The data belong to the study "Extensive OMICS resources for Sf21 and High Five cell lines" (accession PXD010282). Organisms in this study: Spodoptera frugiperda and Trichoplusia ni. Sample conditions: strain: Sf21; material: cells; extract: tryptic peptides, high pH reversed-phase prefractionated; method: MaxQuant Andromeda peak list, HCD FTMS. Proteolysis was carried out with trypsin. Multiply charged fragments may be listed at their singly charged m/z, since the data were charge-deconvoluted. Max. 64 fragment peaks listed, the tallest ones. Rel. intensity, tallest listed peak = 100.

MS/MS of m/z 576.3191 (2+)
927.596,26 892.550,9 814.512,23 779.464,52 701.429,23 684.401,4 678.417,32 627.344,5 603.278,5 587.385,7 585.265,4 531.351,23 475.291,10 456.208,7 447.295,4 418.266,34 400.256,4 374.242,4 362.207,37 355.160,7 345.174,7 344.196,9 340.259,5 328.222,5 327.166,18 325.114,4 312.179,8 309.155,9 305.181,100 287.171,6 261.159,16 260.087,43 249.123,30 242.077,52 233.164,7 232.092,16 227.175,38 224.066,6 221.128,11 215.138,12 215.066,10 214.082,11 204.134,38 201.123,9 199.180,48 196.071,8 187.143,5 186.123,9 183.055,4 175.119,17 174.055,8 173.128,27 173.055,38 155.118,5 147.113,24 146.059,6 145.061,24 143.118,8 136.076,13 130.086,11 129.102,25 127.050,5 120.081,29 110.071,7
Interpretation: DGSLTFLITGK
Probability: 99%
Mods: none
Molecular formula: C52H86N12O17
Backbone bonds with an ion: 9 of 10
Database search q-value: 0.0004
Precursor neutral mass: 1150.624 Da
Fragment ions:
ion	m/z
y1+	147.113
y2+	204.134
y3+	305.181
y4+	418.266
y5+	531.351
y6+	678.417
y7+	779.464
y8+	892.550
b2+	173.055
b3+	260.087
y1-H2O+	129.102
y1-NH3+	130.086
y2-H2O+	186.123
y3-H2O+	287.171
y4-H2O+	400.256
b3-H2O+	242.077
b4-H2O+	355.160
b5-H2O+	456.208
b6-H2O+	603.278
a2+	145.061
a3+	232.092
SL-CO internal	173.128
LT-CO internal	187.143
LI-CO internal	199.180
SL internal	201.123
LT internal	215.138
TF-CO internal	221.128
LI internal	227.175
FL-CO internal	233.164
TF internal	249.123
FL internal	261.159
LIT internal	328.222
LTF-H2O internal	344.196
LTF internal	362.207
FLI internal	374.242
LTFL internal	475.291
Imm-F	120.081